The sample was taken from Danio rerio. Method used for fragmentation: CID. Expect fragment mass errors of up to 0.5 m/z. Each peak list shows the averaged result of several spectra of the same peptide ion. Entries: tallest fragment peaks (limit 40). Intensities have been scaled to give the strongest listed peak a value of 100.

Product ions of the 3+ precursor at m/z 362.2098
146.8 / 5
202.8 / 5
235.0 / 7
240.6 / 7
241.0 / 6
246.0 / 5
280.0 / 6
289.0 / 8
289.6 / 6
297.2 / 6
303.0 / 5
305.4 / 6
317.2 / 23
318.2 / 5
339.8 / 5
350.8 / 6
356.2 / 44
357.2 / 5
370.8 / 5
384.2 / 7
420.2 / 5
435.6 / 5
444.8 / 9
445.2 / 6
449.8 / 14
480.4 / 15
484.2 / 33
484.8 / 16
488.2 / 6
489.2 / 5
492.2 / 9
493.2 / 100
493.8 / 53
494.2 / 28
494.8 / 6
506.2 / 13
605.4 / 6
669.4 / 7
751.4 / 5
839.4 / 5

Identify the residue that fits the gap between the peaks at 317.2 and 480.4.
Here the gap is 163.2, a match for tyrosine (Y) with its residue mass of 163.1.

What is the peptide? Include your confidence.
VPHASLYAVK (99%)

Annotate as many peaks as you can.
y3 (317.2), y4 (480.4), y7 (751.4), y8^2 (444.8), y9^2 (493.2), b5 (492.2), b6 (605.4), b8 (839.4), b8^2 (420.2), y9-H2O^2 (484.2), prec-H2O^3 (356.2)

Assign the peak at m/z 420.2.
Peak at m/z 420.2, assigned b8^2: the first 8 residues (VPHASLYA), charge 2+.

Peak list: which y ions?
y3, y4, y7, y8 and y9.